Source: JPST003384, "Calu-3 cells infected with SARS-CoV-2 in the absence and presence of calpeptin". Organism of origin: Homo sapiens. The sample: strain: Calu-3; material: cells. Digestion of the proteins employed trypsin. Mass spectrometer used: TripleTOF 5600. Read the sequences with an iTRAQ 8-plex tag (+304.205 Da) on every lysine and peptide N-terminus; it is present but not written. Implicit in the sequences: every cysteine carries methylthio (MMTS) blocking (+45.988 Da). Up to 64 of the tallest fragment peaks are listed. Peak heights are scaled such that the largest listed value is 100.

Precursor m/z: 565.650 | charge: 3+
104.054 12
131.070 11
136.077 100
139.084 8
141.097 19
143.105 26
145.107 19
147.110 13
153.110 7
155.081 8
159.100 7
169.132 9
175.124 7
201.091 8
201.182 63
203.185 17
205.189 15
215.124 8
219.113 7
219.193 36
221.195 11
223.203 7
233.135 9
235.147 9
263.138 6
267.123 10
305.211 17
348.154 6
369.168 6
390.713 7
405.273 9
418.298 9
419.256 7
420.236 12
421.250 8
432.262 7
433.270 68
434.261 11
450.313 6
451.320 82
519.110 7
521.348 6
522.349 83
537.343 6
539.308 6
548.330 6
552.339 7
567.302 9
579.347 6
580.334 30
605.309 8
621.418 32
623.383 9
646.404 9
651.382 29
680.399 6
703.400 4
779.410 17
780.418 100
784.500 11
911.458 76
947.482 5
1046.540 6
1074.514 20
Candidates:
- QFAEMYVAK	secure
Formula: C64[13C]14H123N17[15N]2O20S | Share of listed intensity explained: 59% | Backbone bonds with an ion: 8 of 8 | Source protein: Elongation factor 2 (EEF2, P13639) | Protein positions: 227-235 | Measured neutral mass: 1693.928 Da
Annotated peaks: 104.05: M immonium, 136.08: Y immonium, 219.11: internal-FA, 263.14: internal-YV, 305.21: whole tag, 348.15: internal-FAE, 405.27: a1+, 433.27: b1+, 451.32: y1+, 522.35: y2+, 552.34: a2+, 580.33: b2+, 621.42: y3+, 623.38: a3+, 651.38: b3+, 780.42: b4+, 784.50: y4+, 911.46: b5+, 1074.51: b6+